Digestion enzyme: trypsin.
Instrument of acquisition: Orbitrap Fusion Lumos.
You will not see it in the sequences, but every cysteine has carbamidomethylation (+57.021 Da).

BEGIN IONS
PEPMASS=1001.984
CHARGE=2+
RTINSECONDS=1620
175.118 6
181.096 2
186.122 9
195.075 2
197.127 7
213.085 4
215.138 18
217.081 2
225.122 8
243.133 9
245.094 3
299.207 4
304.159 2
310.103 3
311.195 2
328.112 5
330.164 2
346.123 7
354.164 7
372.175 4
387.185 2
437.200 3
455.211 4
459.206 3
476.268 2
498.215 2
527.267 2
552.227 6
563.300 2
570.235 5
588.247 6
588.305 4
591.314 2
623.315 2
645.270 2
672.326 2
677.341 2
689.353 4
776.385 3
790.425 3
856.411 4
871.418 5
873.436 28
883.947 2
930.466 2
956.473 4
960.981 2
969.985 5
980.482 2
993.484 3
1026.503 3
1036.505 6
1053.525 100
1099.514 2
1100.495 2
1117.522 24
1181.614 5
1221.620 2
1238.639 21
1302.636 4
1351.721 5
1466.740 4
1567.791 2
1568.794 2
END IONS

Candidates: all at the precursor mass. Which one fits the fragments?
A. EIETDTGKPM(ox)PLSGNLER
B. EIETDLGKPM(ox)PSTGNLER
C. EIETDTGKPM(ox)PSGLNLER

Chosen: B (EIETDLGKPM(ox)PSTGNLER).

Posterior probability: 0.99
Explained peaks: y10-64 = 1053.525, y8 = 873.436, y10 = 1117.522, y12-64 = 1238.639, a2 = 215.138, b2 = 243.133, b2-18 = 225.122, internal ETD = 346.123, b3-18 = 354.164, b5 = 588.247, y1 = 175.118, y13-64 = 1351.721, b5-18 = 570.235, prec-64^2+ = 969.985, internal ETD-18 = 328.112, y11-64 = 1181.614, y9-64 = 956.473, b3 = 372.175, y12 = 1302.636, y5 = 588.305, y6 = 689.353, y8-17 = 856.411, internal LGK = 299.207, b4-18 = 455.211, y14-64 = 1466.740, internal IETD = 459.206, y7 = 776.385, y11^2+ = 623.315, y15-64 M+1 = 1568.794, y2 = 304.159, y11-64^2+ = 591.314, y6-17 = 672.326, y10-18 = 1099.514, internal TDL = 330.164, internal TDLG = 387.185, y15-64 = 1567.791, y10-17 = 1100.495